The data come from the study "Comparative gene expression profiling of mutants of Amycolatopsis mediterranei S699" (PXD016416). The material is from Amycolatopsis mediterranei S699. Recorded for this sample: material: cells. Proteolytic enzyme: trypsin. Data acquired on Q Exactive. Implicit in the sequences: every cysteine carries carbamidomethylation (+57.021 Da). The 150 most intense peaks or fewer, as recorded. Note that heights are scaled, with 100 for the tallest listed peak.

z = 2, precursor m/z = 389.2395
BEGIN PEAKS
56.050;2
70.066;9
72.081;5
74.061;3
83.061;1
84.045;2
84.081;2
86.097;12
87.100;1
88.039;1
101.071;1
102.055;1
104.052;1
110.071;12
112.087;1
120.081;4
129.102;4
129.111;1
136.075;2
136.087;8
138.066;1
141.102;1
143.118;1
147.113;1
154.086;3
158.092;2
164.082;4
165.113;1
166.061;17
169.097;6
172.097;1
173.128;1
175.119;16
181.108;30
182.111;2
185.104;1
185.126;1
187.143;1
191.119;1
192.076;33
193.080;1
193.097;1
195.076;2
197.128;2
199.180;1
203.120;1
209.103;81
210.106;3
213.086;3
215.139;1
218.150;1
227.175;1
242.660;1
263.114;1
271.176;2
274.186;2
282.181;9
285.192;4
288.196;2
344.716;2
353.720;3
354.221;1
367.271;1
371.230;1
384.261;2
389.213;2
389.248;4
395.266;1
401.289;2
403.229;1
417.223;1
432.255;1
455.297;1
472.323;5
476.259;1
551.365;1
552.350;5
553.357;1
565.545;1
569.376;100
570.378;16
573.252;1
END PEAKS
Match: AHPAIIR
Chance of being right: 99%
Matched intensity: 72%
Bond coverage: 5 of 6
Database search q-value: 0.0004
From protein: Bifunctional aldehyde dehydrogenase/enoyl-CoA hydratase (RAM_07940, A0A9R0U6Z7)
Explained peaks: 70.066: imm. P, 86.097: imm. L/I, 87.100: imm. L/I isotope, 110.071: imm. H, 112.087: imm. R-NH3, 141.102: internal PA-CO, 158.092: y1-NH3, 169.097: internal PA, 175.119: y1, 181.108: a2, 182.111: a2 isotope, 185.126: internal AI, 199.180: internal II-CO, 209.103: b2, 210.106: b2 isotope, 227.175: internal II, 271.176: y2-NH3, 282.181: internal PAI, 285.192: y5 2+, 353.720: y6 2+, 354.221: y6 2+ isotope, 384.261: y3-NH3, 395.266: internal PAII, 401.289: y3, 455.297: y4-NH3, 472.323: y4, 552.350: y5-NH3, 553.357: y5-NH3 isotope, 569.376: y5, 570.378: y5 isotope